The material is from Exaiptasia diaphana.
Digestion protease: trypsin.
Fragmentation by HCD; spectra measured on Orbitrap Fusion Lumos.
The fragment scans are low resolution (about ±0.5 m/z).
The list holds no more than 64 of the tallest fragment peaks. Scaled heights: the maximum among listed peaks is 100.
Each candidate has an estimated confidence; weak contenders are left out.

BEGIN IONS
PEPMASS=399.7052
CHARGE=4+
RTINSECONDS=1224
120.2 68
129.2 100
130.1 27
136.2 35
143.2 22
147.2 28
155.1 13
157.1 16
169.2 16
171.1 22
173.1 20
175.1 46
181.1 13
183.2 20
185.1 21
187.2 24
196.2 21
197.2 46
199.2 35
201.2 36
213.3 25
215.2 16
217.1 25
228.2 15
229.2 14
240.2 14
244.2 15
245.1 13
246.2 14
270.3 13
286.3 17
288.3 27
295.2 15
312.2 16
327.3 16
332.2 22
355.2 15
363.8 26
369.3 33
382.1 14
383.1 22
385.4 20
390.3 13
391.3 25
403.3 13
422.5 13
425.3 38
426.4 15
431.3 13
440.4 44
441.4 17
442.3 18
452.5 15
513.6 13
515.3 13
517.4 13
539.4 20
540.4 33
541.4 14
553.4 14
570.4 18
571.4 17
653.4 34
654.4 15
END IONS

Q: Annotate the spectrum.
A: 175.1 [y1] | 288.3 [y2] | 425.3 [y3] | 540.4 [y4] | 653.4 [y5] | 442.3 [b4] | 570.4 [b5] | 295.2 [b3-H2O] | 426.4 [y3 isotope] | 541.4 [y4 isotope] | 654.4 [y5 isotope]

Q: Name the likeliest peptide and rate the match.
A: QIAEKDEEIDHLR - 99%

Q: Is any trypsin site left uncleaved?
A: It contains 1, located after K5.

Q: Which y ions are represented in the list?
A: y1, y2, y3, y4 and y5.

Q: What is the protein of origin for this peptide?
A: Uncharacterized protein (A0A913XCH2), residues 740 to 752; number of other genes with the same peptide: 1.